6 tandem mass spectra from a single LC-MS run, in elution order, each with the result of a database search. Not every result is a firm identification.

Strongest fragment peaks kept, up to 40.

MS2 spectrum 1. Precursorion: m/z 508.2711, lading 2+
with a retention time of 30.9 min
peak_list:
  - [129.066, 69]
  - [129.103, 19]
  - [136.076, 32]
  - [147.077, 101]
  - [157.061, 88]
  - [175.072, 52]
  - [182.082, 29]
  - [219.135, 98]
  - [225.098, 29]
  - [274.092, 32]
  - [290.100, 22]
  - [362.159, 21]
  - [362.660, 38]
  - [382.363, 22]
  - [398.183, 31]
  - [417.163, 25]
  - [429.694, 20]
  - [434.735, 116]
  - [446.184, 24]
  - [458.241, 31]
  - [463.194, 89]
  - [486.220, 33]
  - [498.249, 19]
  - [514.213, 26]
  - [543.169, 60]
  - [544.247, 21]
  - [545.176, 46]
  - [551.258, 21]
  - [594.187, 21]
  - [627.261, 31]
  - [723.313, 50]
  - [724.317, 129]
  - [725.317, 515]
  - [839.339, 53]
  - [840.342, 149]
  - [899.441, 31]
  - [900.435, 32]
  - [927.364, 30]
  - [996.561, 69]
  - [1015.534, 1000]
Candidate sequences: unassigned

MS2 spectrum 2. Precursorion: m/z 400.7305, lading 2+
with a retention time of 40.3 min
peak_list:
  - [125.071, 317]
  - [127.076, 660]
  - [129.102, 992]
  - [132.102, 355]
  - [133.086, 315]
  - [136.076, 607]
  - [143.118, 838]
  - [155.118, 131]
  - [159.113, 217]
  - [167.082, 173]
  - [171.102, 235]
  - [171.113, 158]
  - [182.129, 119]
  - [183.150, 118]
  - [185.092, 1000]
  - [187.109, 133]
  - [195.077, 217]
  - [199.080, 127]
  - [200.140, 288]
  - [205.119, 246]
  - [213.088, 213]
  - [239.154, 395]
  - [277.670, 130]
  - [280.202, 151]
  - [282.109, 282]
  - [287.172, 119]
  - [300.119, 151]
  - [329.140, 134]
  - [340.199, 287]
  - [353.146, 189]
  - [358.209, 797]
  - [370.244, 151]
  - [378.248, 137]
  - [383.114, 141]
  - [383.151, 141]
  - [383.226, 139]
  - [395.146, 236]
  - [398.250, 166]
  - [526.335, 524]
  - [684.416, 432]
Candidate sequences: no confident match

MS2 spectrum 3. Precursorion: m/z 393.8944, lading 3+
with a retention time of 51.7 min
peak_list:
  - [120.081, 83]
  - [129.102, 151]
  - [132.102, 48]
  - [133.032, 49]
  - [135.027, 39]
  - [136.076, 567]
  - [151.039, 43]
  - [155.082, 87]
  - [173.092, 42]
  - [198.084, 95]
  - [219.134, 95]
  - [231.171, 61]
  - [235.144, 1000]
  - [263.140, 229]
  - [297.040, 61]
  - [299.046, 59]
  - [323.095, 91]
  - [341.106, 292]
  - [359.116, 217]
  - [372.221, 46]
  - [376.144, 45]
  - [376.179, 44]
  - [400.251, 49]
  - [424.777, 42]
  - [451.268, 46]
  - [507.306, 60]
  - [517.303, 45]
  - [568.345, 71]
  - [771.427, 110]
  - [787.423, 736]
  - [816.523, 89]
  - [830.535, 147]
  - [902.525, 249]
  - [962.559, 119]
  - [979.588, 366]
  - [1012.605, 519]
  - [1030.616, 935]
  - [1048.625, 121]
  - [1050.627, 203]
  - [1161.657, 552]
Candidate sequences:
- EAYLRRIKM	90%
Mods: none | Mass error: +1.7 ppm
Labelled peaks:
136.076  imm. Y
173.092  a(2)+
400.251  y(6)-NH3++
517.303  y(8)-NH3++
771.427  b(6)-H2O+
816.523  y(6)+
902.525  b(7)+
962.559  y(7)-NH3+
979.588  y(7)+
1012.605  b(8)-H2O+
1030.616  b(8)+
1050.627  y(8)+

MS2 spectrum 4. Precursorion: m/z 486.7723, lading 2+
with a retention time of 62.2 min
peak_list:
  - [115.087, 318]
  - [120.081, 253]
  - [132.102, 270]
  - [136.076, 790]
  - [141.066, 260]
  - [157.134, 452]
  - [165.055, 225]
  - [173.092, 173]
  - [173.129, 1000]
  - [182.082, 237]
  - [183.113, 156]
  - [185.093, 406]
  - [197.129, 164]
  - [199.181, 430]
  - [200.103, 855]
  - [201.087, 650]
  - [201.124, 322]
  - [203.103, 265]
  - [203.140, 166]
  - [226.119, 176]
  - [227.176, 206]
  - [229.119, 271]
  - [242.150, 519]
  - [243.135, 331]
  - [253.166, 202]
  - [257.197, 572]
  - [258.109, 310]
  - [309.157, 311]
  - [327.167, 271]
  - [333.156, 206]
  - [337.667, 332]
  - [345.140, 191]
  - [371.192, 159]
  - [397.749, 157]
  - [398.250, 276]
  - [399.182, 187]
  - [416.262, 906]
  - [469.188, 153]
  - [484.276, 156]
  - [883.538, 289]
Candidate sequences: unassigned

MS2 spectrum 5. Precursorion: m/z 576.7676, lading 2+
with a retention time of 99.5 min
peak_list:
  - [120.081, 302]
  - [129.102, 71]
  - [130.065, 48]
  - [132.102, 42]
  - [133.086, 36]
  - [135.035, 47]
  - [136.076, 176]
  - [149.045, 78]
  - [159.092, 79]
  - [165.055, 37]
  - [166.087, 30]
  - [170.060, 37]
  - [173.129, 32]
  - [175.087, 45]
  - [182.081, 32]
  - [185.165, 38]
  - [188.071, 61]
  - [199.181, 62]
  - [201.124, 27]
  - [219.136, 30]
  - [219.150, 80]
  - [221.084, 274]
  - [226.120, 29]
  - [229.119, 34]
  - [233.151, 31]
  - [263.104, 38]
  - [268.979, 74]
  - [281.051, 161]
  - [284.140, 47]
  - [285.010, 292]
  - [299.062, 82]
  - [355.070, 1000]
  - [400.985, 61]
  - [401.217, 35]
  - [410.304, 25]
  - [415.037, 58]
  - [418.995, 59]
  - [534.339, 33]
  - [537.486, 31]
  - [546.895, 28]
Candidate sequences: no confident match

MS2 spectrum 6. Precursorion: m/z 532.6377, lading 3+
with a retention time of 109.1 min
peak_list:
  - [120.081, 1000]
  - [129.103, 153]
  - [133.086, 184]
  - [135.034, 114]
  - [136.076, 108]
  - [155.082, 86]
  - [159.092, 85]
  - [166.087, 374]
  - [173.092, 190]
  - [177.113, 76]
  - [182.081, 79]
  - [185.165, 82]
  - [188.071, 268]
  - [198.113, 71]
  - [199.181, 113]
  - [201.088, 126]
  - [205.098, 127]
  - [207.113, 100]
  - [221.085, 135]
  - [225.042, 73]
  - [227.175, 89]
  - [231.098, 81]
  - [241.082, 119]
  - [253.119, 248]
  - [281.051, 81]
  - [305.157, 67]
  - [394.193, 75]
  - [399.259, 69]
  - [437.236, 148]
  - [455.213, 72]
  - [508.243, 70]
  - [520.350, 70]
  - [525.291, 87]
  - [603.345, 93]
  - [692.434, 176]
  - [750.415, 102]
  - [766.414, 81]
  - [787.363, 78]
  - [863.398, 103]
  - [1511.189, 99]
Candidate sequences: no reliable match

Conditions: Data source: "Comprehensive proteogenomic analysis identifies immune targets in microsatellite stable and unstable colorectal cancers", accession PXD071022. Species: Homo sapiens. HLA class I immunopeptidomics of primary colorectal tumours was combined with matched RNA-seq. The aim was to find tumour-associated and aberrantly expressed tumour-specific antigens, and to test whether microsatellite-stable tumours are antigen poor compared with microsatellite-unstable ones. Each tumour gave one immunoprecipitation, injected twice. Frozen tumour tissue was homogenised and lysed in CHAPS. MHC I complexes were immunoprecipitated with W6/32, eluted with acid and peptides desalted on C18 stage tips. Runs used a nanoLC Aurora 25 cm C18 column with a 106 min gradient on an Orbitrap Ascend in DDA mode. The sample: material: primary tumor tissue (colon); clinical group: colorectal signet ring cell carcinoma; extract: HLA class I peptides (W6/32 immunoprecipitation). Take into account that no protease digestion was applied to these peptides. MS/MS acquired on Orbitrap Ascend.